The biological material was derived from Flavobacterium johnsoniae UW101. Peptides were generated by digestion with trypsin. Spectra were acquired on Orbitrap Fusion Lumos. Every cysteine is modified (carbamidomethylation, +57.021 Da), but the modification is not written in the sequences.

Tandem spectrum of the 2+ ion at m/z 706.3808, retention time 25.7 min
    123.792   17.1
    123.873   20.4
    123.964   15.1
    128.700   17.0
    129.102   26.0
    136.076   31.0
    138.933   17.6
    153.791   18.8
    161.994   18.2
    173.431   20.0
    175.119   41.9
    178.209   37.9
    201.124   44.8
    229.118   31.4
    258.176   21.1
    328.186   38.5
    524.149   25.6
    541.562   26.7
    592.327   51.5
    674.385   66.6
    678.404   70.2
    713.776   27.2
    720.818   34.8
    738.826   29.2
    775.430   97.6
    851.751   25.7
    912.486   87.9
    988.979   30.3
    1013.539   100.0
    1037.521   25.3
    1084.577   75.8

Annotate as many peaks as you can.
175.119 is y1; 674.385 is y6; 775.430 is y7; 912.486 is y8; 1013.539 is y9; 1084.577 is y10; 592.327 is y11++; 229.118 is b2; 328.186 is b3; 1037.521 is b10; 201.124 is a2

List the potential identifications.
EVVATHTGIESLR
Posterior probability: 99%

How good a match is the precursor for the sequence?
From the calculated m/z, 706.3806, an error of +0.3 ppm follows.